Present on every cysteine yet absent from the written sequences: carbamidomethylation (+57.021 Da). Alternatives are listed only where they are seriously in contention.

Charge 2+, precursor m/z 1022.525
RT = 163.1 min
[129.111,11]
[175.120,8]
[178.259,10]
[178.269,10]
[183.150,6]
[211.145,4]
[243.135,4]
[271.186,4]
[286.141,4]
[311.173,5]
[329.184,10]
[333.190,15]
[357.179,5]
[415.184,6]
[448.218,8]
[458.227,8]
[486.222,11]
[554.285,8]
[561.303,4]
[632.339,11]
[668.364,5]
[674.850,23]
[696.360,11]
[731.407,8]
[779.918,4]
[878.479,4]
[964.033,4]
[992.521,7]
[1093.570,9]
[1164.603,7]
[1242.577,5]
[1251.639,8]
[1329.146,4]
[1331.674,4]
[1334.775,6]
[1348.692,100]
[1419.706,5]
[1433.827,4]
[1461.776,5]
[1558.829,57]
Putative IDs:
1) AN[+0.9840]GLEPLPSATNFVAIDTGR (confidence 95%)
Modified residues: deamidation on N2
Monoisotopic mass: 2043.0273 Da
Explained intensity: 82%
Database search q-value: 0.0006
Protein match: Histidinol-phosphate aminotransferase protein (hisCch1, Q2KAK0)
Species: Rhizobium etli
Neutral mass: 2043.035 Da
Interpreted peaks: 1348.69 (y13), 1558.83 (y15), 674.85 (y13 2+), 333.19 (y3), 696.36 (b7), 486.22 (b5), 632.34 (y6), 329.18 (a4), 1093.57 (y10), 448.22 (y4), 1251.64 (y12), 731.41 (y7), 175.12 (y1), 458.23 (a5), 1164.60 (y11), 992.52 (y9), 415.18 (int(N[+0.9840]GLE)), 183.15 (int(PL-CO)), 668.36 (a7), 1461.78 (y14), 357.18 (b4), 878.48 (y8), 211.15 (int(PL)), 779.92 (y15 2+), 1331.67 (y13-NH3), 286.14 (int(N[+0.9840]GL)), 243.14 (int(LE)), 561.30 (y5)

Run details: The material is from Rhizobium etli CFN 42. Experimental condition: strain: CFN42; material: bacteroids from root nodules; setting: symbiosis with Phaseolus vulgaris; time: 18 days post-inoculation. The protease here was trypsin. Fragmentation was carried out by HCD, with LTQ as the instrument.